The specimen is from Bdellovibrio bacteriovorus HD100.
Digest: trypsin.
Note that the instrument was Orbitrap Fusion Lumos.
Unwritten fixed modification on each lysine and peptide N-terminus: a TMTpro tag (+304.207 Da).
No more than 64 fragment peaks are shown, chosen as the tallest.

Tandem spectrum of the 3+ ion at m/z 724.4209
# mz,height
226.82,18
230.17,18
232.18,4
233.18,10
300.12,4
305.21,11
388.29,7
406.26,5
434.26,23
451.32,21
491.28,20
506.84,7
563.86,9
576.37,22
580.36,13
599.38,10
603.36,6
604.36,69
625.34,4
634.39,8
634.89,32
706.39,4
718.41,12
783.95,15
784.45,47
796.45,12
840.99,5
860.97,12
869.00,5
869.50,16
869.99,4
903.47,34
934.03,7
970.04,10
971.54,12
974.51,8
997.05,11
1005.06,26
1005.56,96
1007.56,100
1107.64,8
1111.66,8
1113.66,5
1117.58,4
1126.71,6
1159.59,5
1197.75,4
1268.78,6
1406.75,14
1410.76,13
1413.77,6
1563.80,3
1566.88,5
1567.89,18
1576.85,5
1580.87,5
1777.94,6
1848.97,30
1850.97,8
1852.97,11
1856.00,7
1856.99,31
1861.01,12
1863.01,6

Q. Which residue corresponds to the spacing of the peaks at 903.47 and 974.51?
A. The separation is 71.04, consistent with alanine (A) at residue mass 71.04.

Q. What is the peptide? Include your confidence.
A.
- EGLPSDAANKEK	99%

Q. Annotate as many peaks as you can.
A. 300.12 int(PSD), 305.21 cleaved tag, 406.26 a1, 434.26 b1, 451.32 y1, 491.28 b2, 506.84 y3^2, 563.86 y4^2, 576.37 a3, 580.36 y2, 599.38 y5^2, 604.36 b3, 634.89 y6^2, 718.41 p-H2O^3, 784.45 y9^2, 796.45 b10^2, 840.99 y10^2, 860.97 b11^2, 869.50 y11^2, 903.47 b6, 974.51 b7, 1126.71 y4, 1159.59 b9, 1197.75 y5, 1268.78 y6, 1567.89 y9

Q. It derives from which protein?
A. Chaperone protein HtpG (htpG, P61184), residues 378 to 389.

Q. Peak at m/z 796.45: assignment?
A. At m/z 796.45 the ion is b10^2, which denotes the first 10 residues (EGLPSDAANK), charge 2+.

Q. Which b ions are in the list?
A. b1, b2, b3, b6, b7, b9, b10 and b11.

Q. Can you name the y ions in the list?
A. y1, y2, y3, y4, y5, y6, y9, y10 and y11.